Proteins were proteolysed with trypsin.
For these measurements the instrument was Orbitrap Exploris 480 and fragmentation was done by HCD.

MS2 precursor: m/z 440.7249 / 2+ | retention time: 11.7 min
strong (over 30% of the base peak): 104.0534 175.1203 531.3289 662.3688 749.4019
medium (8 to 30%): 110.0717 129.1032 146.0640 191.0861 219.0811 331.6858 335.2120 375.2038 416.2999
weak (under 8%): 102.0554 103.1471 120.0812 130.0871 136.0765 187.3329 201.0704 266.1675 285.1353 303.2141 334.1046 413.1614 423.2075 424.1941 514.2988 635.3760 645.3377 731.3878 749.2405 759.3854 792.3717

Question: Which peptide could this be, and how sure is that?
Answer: MSMDLKR (prob. 99%)

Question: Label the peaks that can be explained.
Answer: 104.0534 is imm. M, 175.1203 is y1, 191.0861 is a2, 201.0704 is b2-18, 219.0811 is b2, 266.1675 is y4^2, 303.2141 is y2, 331.6858 is y5^2, 375.2038 is y6^2, 416.2999 is y3, 514.2988 is y4-17, 531.3289 is y4, 645.3377 is y5-17, 662.3688 is y5, 731.3878 is y6-18, 749.4019 is y6

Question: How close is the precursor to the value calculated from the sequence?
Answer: Calculated m/z 440.7226 implies an error of +5.2 ppm.